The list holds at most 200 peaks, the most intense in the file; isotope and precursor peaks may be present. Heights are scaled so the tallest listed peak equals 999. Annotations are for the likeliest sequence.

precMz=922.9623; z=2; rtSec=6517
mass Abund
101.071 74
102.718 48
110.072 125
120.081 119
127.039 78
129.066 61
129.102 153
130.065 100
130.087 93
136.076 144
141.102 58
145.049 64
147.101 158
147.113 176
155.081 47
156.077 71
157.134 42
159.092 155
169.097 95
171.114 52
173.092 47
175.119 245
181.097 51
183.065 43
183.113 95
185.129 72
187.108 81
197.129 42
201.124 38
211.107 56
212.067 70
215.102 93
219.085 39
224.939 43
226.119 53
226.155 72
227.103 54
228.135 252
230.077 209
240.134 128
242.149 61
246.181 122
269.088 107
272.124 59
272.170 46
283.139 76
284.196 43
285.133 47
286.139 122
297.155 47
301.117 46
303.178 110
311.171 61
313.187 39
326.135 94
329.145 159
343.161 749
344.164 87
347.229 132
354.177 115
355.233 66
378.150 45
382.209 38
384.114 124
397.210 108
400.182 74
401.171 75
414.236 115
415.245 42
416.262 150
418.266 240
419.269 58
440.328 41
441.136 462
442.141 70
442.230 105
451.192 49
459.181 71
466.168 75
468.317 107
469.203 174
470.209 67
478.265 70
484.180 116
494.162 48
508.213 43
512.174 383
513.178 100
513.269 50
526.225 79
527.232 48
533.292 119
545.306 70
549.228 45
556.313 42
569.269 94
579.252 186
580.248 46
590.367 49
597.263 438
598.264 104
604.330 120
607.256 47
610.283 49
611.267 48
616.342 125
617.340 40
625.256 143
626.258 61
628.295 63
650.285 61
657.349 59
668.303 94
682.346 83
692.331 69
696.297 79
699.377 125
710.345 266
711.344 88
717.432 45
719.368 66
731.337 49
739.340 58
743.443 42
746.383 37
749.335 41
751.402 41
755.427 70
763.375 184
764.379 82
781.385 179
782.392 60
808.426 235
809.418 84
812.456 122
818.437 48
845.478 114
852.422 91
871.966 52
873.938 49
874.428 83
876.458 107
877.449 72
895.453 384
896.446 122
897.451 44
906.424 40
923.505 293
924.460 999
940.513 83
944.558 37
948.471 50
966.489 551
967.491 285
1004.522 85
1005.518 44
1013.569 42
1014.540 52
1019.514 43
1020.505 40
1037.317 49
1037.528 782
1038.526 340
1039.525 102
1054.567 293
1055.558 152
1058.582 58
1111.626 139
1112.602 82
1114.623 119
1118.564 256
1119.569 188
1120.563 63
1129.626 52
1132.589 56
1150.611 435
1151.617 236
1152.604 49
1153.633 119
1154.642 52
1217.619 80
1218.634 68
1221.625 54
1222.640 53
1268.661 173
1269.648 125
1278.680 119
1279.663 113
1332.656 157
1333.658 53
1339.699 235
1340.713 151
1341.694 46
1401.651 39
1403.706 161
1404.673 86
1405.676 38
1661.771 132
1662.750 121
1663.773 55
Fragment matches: y1 175.119; y2 303.178; y3 416.262; y4 545.306; y5 616.342; y6 763.375; y7 876.458; y8 1004.522; y9 1118.564; y11 1332.656; y12 1403.706; b2 228.135; b3 343.161; b4 442.230; b5 513.269; b6 628.295; y6-CH4SO 699.377; y9-CH4SO 1054.567; y10-CH4SO 1153.633; y11-CH4SO 1268.661; y12-CH4SO 1339.699; b2-NH3 211.107; b3-NH3 326.135; b6-H2O 610.283; b6-NH3 611.267; a4 414.236; internal DVA 286.139; internal NDV 329.145; internal NDVA 400.182; imm(Q) 101.071; b3 M+1 344.164; y5 M+1 617.340; y6 M+1 764.379; y8 M+1 1005.518; y9 M+1 1119.569; y9 M+2 1120.563; y10-CH4SO M+1 1154.642; y11 M+1 1333.658; y12-CH4SO M+1 1340.713
Sequence: LNDVADVNQIM[Oxidation]AEIQR [99%]
Molecular formula: C76H129N23O28S
Precursor error: +0.1 ppm
Backbone bonds with an ion: 14 of 15
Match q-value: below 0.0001
Residues the ladder does not order: L1-N2

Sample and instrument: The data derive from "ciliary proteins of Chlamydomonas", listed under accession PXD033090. organism=Chlamydomonas reinhardtii. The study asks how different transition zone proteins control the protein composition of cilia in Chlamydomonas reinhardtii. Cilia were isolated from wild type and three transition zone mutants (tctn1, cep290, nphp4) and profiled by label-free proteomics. The sample: strain: 21gr (CC-1690, mt+); genotype: wild type; material: cilia. Digest: trypsin. For these measurements the instrument was Q Exactive HF and fragmentation was done by HCD.